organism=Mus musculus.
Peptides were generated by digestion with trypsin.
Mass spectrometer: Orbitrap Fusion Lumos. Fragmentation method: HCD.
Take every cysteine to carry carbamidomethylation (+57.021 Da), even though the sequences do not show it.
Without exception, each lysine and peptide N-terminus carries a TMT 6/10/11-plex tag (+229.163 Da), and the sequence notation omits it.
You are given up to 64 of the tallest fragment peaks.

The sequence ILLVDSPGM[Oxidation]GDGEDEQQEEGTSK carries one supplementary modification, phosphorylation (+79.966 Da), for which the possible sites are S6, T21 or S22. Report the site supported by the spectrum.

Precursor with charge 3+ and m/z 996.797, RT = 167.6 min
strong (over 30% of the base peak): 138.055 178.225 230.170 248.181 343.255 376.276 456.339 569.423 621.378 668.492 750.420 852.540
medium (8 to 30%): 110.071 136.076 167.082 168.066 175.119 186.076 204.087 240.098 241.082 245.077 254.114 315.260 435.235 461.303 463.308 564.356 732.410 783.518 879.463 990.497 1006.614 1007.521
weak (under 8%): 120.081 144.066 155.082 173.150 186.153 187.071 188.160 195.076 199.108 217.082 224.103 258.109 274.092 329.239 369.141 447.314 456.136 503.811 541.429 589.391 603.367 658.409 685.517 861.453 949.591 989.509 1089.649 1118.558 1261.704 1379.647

y4 at 621.378, y5 at 750.420 and y6 at 879.463 can be matched with the modification on S6, but not with it on T21. There is a fit between y2 at 463.308, y4 at 621.378 and y5 at 750.420 and S6, and none between y2 at 463.308, y4 at 621.378 and y5 at 750.420 and S22. The site is S6, and the peptide is written ILLVDS[Phospho]PGM[Oxidation]GDGEDEQQEEGTSK.

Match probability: 0.99
Fragment assignments:
| m/z | ion |
|---|---|
| 376.276 | y1 |
| 463.308 | y2 |
| 564.356 | y3 |
| 621.378 | y4 |
| 750.420 | y5 |
| 879.463 | y6 |
| 1007.521 | y7 |
| 1379.647 | y10 |
| 343.255 | b1 |
| 456.339 | b2 |
| 569.423 | b3 |
| 668.492 | b4 |
| 783.518 | b5 |
| 603.367 | y4-H2O |
| 732.410 | y5-H2O |
| 861.453 | y6-H2O |
| 989.509 | y7-H2O |
| 990.497 | y7-NH3 |
| 1118.558 | y8-NH3 |
| 852.540 | b6-H3PO4 |
| 949.591 | b7-H3PO4 |
| 1006.614 | b8-H3PO4 |
| 315.260 | a1 |
| 541.429 | a3 |
| 155.082 | PG internal |
| 187.071 | GE internal |
| 217.082 | ED-CO internal |
| 240.098 | EQ-H2O internal |
| 245.077 | ED internal |
| 258.109 | EQ internal |
| 230.170 | cleaved tag |